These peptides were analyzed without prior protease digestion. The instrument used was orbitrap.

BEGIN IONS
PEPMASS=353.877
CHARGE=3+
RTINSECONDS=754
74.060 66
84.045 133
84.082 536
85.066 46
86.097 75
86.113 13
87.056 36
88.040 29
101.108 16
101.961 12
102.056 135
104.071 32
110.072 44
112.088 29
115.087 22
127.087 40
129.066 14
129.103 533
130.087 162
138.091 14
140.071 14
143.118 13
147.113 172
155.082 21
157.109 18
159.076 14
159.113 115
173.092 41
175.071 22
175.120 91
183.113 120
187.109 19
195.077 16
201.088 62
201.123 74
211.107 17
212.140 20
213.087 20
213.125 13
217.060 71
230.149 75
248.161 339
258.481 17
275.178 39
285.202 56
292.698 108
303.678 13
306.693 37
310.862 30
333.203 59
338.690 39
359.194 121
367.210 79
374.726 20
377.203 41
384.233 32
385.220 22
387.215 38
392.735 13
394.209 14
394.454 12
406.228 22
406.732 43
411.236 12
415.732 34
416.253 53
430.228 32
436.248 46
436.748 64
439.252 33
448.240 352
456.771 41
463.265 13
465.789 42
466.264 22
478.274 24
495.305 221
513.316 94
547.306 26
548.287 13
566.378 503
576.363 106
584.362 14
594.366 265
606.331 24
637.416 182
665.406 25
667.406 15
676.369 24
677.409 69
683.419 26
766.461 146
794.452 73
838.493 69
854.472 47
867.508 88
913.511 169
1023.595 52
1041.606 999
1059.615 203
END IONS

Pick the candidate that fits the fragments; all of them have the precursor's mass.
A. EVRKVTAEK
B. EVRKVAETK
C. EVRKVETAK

B, that is, EVRKVAETK. Series b and y, matched ions: 11 for A, 14 for B and 10 for C.

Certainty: 0.99
Annotation: {"Imm-K-NH3": 84.082, "y1-H2O": 129.103, "y4": 448.240, "y2": 248.161, "b5-H2O": 594.366, "b4-H2O": 495.305, "prec": 1059.615, "y1": 147.113, "b8": 913.511, "y1-NH3": 130.087, "a1": 102.056, "Imm-E-H2O": 84.045, "y3-H2O": 359.194, "b4": 513.316, "b3-H2O": 367.210, "y2-H2O": 230.149, "a2": 201.123, "b7-H2O": 794.452, "y1^2+": 74.060, "b6-H2O^2+": 333.203, "y7^2+": 416.253, "b7^2+": 406.732, "y8^2+": 465.789, "y3": 377.203, "b5^2+": 306.693, "y4-H2O": 430.228, "y8^3+": 310.862, "Imm-R-NH3": 112.088, "y5": 547.306, "b6": 683.419, "b6-H2O": 665.406, "b3": 385.220, "b2-H2O": 211.107, "Imm-K": 101.108}